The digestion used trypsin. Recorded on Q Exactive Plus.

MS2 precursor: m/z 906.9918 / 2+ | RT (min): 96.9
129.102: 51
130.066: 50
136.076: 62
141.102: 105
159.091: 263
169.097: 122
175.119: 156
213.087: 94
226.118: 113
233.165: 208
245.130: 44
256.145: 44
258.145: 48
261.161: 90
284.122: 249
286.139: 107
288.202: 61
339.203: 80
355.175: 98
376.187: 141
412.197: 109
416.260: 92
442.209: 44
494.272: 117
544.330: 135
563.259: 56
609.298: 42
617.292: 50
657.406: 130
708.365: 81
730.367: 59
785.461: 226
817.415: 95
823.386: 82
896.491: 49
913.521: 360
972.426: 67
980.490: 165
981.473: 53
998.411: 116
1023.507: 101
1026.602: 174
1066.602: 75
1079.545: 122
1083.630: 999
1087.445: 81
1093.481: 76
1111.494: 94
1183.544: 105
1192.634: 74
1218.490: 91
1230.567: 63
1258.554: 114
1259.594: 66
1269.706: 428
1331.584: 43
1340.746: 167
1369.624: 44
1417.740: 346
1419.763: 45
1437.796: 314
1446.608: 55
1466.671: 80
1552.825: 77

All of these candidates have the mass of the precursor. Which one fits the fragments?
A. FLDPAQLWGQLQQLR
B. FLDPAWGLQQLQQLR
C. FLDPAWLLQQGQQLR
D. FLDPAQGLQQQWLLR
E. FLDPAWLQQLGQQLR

(B)
b and y ions with a match: 12 for A, 14 for B, 12 for C, 8 for D and 12 for E.

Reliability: 0.99
Identified fragments: 141.102 = int PA-CO, 159.091 = immonium W, 169.097 = int PA, 175.119 = y1, 213.087 = int DP, 233.165 = a2, 261.161 = b2, 284.122 = int DPA, 288.202 = y2, 355.175 = int PAW, 376.187 = b3, 412.197 = int PAWG, 416.260 = y3, 657.406 = y5, 785.461 = y6, 896.491 = y7-NH3, 913.521 = y7, 1026.602 = y8, 1066.602 = y9-NH3, 1083.630 = y9, 1269.706 = y10, 1340.746 = y11, 1437.796 = y12, 1552.825 = y13